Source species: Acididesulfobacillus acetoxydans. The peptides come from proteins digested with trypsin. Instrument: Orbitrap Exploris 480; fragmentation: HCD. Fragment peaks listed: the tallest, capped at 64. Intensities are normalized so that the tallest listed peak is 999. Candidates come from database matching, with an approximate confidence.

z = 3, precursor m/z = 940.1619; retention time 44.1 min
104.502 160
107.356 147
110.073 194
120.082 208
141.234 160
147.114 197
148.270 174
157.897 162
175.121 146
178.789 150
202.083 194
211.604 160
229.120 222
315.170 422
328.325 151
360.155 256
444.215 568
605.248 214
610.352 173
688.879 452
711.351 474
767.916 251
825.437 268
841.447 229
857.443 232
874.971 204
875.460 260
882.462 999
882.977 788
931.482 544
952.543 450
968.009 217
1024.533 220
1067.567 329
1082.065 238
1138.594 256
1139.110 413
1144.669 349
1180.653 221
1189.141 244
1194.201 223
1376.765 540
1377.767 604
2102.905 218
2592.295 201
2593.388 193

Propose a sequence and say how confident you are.
NSLEVLDLDAVDGTPVLDIKPYFER
Probability: 99%

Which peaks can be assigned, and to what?
120.082 (imm. F); 175.121 (y1); 202.083 (b2); 229.120 (int EV); 315.170 (b3); 444.215 (b4); 688.879 (y11²⁺); 711.351 (y5); 767.916 (y13²⁺); 825.437 (y14²⁺); 874.971 (y15²⁺); 952.543 (y7); 968.009 (y17²⁺); 1024.533 (y18²⁺); 1067.567 (y8); 1082.065 (y19²⁺); 1138.594 (y20²⁺); 1180.653 (y9); 1376.765 (y11); 1377.767 (y11 iso1)

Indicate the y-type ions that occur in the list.
y1, y5, y7, y8, y9, y11, y13, y14, y15, y17, y18, y19 and y20.

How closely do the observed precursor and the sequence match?
+7.2 ppm, based on a calculated m/z of 940.1552.